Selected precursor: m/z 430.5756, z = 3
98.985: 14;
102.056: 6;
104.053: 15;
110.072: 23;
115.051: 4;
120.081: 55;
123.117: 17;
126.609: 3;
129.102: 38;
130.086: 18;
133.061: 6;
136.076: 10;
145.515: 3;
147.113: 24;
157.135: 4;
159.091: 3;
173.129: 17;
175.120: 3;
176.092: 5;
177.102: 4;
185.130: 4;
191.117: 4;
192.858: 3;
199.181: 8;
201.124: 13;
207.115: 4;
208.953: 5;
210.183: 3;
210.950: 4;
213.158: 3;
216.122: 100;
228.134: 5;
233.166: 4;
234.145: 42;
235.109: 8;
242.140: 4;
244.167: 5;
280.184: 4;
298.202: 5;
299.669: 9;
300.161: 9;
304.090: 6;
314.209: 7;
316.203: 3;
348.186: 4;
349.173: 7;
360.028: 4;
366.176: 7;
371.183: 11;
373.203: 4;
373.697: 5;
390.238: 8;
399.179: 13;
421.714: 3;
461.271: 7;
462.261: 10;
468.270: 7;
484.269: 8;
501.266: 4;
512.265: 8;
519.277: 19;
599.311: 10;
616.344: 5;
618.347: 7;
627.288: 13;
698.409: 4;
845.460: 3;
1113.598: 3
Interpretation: SLILNMVEGVSK (firm, 99%)
Modifications: none | Elemental formula: C56H100N14O18S | Order not fixed by the main ion series: S1-L2, L4-M6, G9-V10
Identified fragments: imm. E (102.056), imm. M (104.053), y1-H2O (129.102), y1-NH3 (130.086), y1 (147.113), a2 (173.129), b2 (201.124), y2 (234.145), b3 (314.209), y4 (390.238), y5-H2O (501.266), y5 (519.277), y6 (618.347)

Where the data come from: The origin of the sample is Maribacter sp. MAR_2009_72. The study asks how particle-associated Maribacter strains degrade laminarin without a canonical polysaccharide utilization locus. Maribacter sp. MAR_2009_72 was grown on limiting casamino acids alone or with added laminarin, glucose or galactose, in triplicate cultures, and whole-cell proteomes were compared. Experimental condition: strain: MAR_2009_72 (DSM 29384); material: cells; medium: HaHa_100V with 0.3 g/L casamino acids; treatment: galactose; dose: 2 g/L; time: harvest at OD600 0.25. Proteins were cut into peptides with trypsin. The mass spectrometer used was Q Exactive HF, with HCD as the fragmentation method.